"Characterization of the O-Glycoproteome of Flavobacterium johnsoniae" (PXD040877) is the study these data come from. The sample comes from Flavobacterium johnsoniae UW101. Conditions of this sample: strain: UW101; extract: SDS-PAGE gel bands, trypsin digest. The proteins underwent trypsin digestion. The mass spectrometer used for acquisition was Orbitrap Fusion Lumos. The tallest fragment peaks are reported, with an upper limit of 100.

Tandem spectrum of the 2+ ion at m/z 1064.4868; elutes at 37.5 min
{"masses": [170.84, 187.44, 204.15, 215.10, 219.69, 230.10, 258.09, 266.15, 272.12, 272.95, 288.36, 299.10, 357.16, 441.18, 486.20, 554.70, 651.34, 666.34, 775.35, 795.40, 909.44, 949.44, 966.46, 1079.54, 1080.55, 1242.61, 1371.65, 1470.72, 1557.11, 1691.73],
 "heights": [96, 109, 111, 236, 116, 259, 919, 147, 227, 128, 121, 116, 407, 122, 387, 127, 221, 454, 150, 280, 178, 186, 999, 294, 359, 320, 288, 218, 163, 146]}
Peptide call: VDGEPC(+57.02)VEYLGNGSAGNYVK (almost certain, 99%)
Modifications: carbamidomethylation on C6
Theoretical neutral mass: 2126.9579 Da
Precursor error: +0.5 ppm
Backbone bonds with an ion: 10 of 19
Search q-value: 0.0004
Protein's organism: Flavobacterium johnsoniae
Observed mass: 2126.959 Da
Identified fragments: 215.10 b2 | 230.10 internal PC(+57.02)-CO | 258.09 internal PC(+57.02) | 272.12 b3 | 357.16 internal PC(+57.02)V | 486.20 internal EPC(+57.02)V | 651.34 y6 | 795.40 y8 | 909.44 y9 | 949.44 y10-NH3 | 966.46 y10 | 1079.54 y11 | 1080.55 y11 13C | 1242.61 y12 | 1371.65 y13 | 1470.72 y14